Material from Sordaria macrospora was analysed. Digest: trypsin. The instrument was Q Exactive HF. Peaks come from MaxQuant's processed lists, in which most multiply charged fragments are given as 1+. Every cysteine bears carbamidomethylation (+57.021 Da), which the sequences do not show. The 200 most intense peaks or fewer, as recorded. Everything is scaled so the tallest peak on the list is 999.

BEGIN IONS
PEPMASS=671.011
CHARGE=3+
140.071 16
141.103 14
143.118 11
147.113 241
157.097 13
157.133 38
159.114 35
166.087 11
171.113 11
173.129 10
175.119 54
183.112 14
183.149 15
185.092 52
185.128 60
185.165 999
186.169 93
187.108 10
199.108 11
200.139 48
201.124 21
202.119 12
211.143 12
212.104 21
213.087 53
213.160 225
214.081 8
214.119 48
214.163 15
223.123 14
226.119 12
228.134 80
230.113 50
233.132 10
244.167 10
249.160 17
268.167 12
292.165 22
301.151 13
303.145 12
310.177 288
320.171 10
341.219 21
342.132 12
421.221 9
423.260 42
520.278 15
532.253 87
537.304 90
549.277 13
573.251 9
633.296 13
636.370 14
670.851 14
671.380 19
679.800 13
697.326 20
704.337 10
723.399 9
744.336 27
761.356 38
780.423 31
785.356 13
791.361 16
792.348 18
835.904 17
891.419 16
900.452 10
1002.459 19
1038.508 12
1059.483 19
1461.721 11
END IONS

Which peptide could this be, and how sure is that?
LVQTYRPDEEGSVNLYK 99%

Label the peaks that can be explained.
a2 (185.165), y2 (310.177), y1 (147.113), b2 (213.160), a2 13C (186.169), y4 (537.304), internal-YRPD (532.253), internal-VQ (228.134), internal-PD (213.087), internal-PD-CO (185.092), internal-QT (230.113), internal-VN (214.119), internal-VQ-CO (200.139), y3 (423.260), internal-SV-CO (159.114), y7 (780.423), y2-H2O (292.165), b3 (341.219), internal-QT-H2O (212.104), y14++ (835.904), y15-NH3++ (891.419), y4-NH3 (520.278), b2 13C (214.163), y5 (636.370), internal-QTYR (549.277), internal-SVN (301.151), internal-PDE (342.132), y9 (1038.508), internal-QT-CO (202.119), internal-YR (320.171), internal-SV (187.108), internal-TYR (421.221), y6 (723.399)

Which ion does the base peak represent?
m/z 185.165 is labelled a2, which refers to the first 2 residues (LV), charge 1+, minus CO.